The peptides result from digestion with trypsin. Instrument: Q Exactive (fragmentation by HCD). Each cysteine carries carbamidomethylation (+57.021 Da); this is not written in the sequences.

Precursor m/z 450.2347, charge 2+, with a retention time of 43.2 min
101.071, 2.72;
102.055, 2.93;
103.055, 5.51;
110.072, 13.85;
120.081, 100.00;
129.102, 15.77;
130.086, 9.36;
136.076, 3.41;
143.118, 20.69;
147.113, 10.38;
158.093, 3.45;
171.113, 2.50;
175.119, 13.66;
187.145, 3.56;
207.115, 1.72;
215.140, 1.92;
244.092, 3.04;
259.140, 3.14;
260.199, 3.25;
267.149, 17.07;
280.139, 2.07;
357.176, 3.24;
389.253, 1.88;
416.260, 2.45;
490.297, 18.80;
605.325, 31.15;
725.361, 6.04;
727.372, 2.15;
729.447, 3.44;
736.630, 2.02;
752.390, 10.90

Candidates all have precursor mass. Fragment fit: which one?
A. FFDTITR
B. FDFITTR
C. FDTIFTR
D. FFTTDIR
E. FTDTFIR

A
Matched fragment ions of the b and y series: 6 for A, 4 for B, 3 for C, 4 for D and 3 for E.

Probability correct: 99%
Ions assigned:
  175.119 y1
  389.253 y3
  490.297 y4
  605.325 y5
  752.390 y6
  725.361 b6
  158.093 y1-NH3
  259.140 y2-NH3
  267.149 a2
  187.145 int. TI-CO
  215.140 int. TI
  120.081 imm(F)